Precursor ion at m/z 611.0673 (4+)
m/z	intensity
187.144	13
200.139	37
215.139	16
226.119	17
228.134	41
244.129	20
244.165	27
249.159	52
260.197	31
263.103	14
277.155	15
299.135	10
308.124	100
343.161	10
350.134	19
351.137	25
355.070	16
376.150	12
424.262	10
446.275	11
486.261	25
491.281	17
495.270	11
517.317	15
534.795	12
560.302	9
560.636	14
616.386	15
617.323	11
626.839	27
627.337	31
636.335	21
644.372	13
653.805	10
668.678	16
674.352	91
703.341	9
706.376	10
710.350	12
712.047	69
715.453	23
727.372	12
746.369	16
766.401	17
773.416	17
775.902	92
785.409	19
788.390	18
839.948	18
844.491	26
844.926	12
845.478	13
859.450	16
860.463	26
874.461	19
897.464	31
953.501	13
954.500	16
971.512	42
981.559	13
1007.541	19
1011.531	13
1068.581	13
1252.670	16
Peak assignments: none
Candidates, best first: unassigned
Measured neutral mass: 2440.240 Da

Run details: Recorded for this sample: material: salivary glands (mature females); extract: soluble protein, trypsin digest. The peptides come from proteins digested with trypsin. These spectra were measured on Q Exactive Plus.